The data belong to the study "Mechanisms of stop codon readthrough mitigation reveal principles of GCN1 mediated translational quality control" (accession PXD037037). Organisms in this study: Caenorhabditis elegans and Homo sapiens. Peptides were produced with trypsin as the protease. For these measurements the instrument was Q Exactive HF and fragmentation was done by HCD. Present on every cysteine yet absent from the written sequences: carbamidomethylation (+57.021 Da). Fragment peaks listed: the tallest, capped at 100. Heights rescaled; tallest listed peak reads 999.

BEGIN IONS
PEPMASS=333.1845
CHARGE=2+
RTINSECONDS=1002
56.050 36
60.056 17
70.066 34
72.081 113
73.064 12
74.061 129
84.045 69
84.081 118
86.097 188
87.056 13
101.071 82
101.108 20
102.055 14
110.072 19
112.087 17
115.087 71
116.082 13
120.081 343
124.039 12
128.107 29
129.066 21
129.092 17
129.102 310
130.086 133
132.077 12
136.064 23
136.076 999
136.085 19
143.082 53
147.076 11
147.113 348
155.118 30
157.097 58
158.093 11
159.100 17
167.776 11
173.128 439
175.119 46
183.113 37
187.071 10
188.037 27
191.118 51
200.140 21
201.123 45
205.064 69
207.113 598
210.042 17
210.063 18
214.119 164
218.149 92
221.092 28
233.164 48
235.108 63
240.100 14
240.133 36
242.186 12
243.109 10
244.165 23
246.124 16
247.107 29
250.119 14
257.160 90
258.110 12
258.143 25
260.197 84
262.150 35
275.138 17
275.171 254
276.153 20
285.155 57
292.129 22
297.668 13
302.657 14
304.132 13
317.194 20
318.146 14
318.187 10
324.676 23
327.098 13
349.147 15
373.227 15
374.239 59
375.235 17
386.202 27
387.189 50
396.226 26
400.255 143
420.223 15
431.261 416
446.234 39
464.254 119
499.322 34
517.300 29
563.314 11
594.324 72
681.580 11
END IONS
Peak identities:
y(1) 147.113
y(2) 218.149
y(3) 275.171
y(4) 374.239
y(5) 431.261
y(6) 594.324
y(6)++ 297.668
b(2) 235.108
b(3) 292.129
y(1)-H2O 129.102
y(1)-NH3 130.086
y(2)-H2O 200.140
y(2)-NH3 201.123
y(3)-H2O 257.160
y(3)-NH3 258.143
a(2) 207.113
int GA-CO 101.071
int GA 129.066
int GV 157.097
int GVG 214.119
int YG 221.092
int GVGA 285.155
imm V 72.081
imm K-NH3 84.081
imm K 101.108
imm Y 136.076
Candidate peptides:
1. AYGVGAK, 99%
Formula: C30H48N8O9
Mass error: +0.0 ppm
Bond coverage: 6 of 6
Protein's organism: Caenorhabditis elegans